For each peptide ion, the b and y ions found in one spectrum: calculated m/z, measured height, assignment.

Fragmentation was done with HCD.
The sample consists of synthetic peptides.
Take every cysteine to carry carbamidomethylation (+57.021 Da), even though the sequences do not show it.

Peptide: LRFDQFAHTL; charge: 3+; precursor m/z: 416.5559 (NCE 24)
BEGIN PEAKS
[132.102,4] <y1>
[233.150,8] <y2>
[266.648,30] <b4++>
[270.192,35] <b2>
[294.661,25] <y5++>
[330.677,26] <b5++>
[358.690,2] <y6++>
[370.208,29] <y3>
[404.211,4] <b6++>
[441.246,100] <y4>
[508.259,3] <b8++>
[532.288,67] <b4>
[558.783,10] <b9++>
[567.788,13] <y9++>
[588.314,87] <y5>
[660.346,84] <b5>
[716.373,4] <y6>
[878.452,2] <b7>
END PEAKS

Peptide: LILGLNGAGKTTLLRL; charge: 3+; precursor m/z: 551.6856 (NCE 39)
BEGIN PEAKS
[132.102,77] <y1>
[227.175,100] <b2>
[288.203,20] <y2>
[401.287,25] <y3>
[514.371,24] <y4>
[515.324,40] <y10++>
[572.346,34] <y11++>
[615.419,37] <y5>
[624.408,13] <b6>
[657.399,61] <y13++>
[713.941,39] <y14++>
[716.466,92] <y6>
[844.561,22] <y7>
[901.583,92] <y8>
[972.620,25] <y9>
[1029.641,71] <y10>
[1143.684,48] <y11>
END PEAKS

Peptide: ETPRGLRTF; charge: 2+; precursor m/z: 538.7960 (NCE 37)
BEGIN PEAKS
[166.086,66] <y1>
[231.098,26] <b2>
[267.134,26] <y2>
[405.733,54] <b7++>
[423.235,9] <y3>
[423.751,51] <y7++>
[456.257,100] <b8++>
[474.275,69] <y8++>
[593.341,66] <y5>
END PEAKS

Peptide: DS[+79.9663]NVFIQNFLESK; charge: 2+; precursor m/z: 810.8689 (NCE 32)
BEGIN PEAKS
[147.113,5] <y1>
[234.145,23] <y2>
[363.187,8] <y3>
[397.076,6] <b3>
[476.271,13] <y4>
[496.144,8] <b4>
[623.340,11] <y5>
[737.383,29] <y6>
[865.441,47] <y7>
[978.525,65] <y8>
[1125.594,100] <y9>
[1224.662,10] <y10>
END PEAKS

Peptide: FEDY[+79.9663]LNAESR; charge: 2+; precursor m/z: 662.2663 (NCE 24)
BEGIN PEAKS
[175.119,8] <y1>
[262.151,20] <y2>
[277.118,43] <b2>
[391.194,19] <y3>
[392.145,13] <b3>
[462.231,21] <y4>
[524.211,17] <y8++>
[576.274,38] <y5>
[588.732,19] <y9++>
[635.175,18] <b4>
[689.358,24] <y6>
[748.259,10] <b5>
[862.302,5] <b6>
[932.387,15] <y7>
[933.339,7] <b7>
[1047.414,100] <y8>
[1062.382,4] <b8>
[1176.457,6] <y9>
END PEAKS

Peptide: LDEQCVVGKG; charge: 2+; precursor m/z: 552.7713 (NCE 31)
BEGIN PEAKS
[204.134,25] <y2>
[229.118,71] <b2>
[261.156,100] <y3>
[358.161,16] <b3>
[360.224,69] <y4>
[459.293,21] <y5>
[486.219,12] <b4>
[619.323,50] <y6>
[646.250,9] <b5>
[745.319,9] <b6>
[747.382,37] <y7>
[844.387,6] <b7>
[876.424,56] <y8>
[991.451,85] <y9>
END PEAKS

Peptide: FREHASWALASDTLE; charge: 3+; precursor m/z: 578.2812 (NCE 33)
BEGIN PEAKS
[148.060,79] <y1>
[261.145,18] <y2>
[285.643,1] <b4++>
[321.161,3] <b5++>
[364.677,5] <b6++>
[433.219,2] <b3>
[457.717,22] <b7++>
[493.236,100] <b8++>
[549.778,64] <b9++>
[570.278,8] <b4>
[585.296,48] <b10++>
[628.812,9] <b11++>
[641.315,8] <b5>
[686.326,32] <b12++>
[728.347,18] <b6>
[736.849,11] <b13++>
[914.427,8] <b7>
[985.464,21] <b8>
[1098.548,11] <b9>
[1169.585,7] <b10>
[1371.644,2] <b12>
END PEAKS

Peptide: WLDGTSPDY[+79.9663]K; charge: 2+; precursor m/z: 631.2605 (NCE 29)
BEGIN PEAKS
[147.113,17] <y1>
[300.171,14] <b2>
[390.142,18] <y2>
[415.198,2] <b3>
[505.169,3] <y3>
[538.221,3] <y9++>
[602.222,33] <y4>
[689.254,18] <y5>
[790.302,8] <y6>
[847.323,29] <y7>
[962.350,100] <y8>
[1075.434,22] <y9>
END PEAKS

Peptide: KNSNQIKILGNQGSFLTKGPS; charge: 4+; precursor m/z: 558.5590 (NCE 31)
BEGIN PEAKS
[106.050,12] <y1>
[203.103,58] <y2>
[222.614,1] <b4++>
[260.124,19] <y3>
[286.643,6] <b5++>
[301.679,5] <y6++>
[330.177,5] <b3>
[343.185,3] <b6++>
[375.213,10] <y7++>
[388.219,33] <y4>
[404.235,17] <b11+++>
[407.233,1] <b7++>
[418.729,2] <y8++>
[444.220,2] <b4>
[446.921,7] <b12+++>
[463.775,12] <b8++>
[465.928,12] <b13+++>
[489.267,100] <y5>
[494.939,2] <b14+++>
[520.317,17] <b9++>
[548.827,24] <b10++>
[572.279,17] <b5>
[602.351,72] <y6>
[605.849,33] <b11++>
[669.878,9] <b12++>
[685.363,30] <b6>
[698.389,10] <b13++>
[709.395,2] <b20+++>
[741.905,13] <b14++>
[749.419,38] <y7>
[813.458,4] <b7>
[836.451,14] <y8>
[893.473,11] <y9>
[926.542,4] <b8>
[1039.626,3] <b9>
END PEAKS